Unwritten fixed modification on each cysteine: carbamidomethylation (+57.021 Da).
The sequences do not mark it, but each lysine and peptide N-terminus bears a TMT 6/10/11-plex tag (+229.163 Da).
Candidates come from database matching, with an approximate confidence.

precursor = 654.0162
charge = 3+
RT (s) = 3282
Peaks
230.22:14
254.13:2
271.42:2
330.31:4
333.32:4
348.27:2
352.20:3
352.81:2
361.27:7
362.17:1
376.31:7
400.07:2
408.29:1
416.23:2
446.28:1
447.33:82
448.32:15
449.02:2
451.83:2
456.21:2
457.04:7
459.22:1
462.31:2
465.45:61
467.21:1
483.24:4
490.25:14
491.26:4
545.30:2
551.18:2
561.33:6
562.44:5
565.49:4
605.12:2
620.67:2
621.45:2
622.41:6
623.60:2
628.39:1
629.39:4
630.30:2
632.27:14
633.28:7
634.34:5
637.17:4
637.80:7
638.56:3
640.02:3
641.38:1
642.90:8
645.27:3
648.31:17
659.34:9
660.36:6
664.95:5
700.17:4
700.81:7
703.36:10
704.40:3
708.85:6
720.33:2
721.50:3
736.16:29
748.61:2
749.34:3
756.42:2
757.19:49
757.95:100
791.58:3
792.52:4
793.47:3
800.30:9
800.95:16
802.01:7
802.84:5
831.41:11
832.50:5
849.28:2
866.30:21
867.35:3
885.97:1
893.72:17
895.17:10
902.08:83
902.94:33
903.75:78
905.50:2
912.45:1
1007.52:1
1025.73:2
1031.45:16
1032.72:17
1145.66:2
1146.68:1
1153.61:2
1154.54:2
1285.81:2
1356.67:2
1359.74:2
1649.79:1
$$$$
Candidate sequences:
1. MEAAAQAENRPDAK, 99%
Modifications: only the fixed ones
Chemical formula: C76[13C]8H140N22[15N]2O27S
Mass error: +0.9 ppm
Matched intensity: 41%
Cleavages seen: 11 of 13
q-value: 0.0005
From protein: Rubrerythrin family protein (PAPYR_10151, A0ABQ8U6J6)
Residues: 88-101
Taxon: Paratrimastix pyriformis
Termini: one end was not made by the enzyme
Order taken from the database: N9-R10, P11-D12
Ions assigned: 376.31 [y1], 447.33 [y2], 659.34 [y4], 330.31 [y4++], 465.45 [y6++], 565.49 [y8++], 629.39 [y9++], 664.95 [y10++], 736.16 [y12++], 800.30 [y13++], 361.27 [b1], 490.25 [b2], 561.33 [b3], 632.27 [b4], 703.36 [b5], 831.41 [b6], 451.83 [b7++], 1031.45 [b8], 757.19 [b12++], 791.58 [y13-H2O++], 462.31 [a2], 648.31 [p-H2O+++], 362.17 [b1 M+1], 448.32 [y2 M+1], 491.26 [b2 M+1], 633.28 [b4 M+1], 704.40 [b5 M+1], 832.50 [b6 M+1]

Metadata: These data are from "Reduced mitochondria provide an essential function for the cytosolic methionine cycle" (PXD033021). The biological source of the sample is Paratrimastix pyriformis. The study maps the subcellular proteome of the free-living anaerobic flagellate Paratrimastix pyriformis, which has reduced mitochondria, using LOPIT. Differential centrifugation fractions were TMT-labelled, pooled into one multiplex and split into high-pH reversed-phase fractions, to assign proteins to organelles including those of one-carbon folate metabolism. Recorded for this sample: material: cells; tmt channels: differential centrifugation subcellular fractions (LOPIT). Enzyme: trypsin. MS instrument: Orbitrap Fusion | fragmentation: CID. MS2 resolution: low (0.5 m/z tolerance).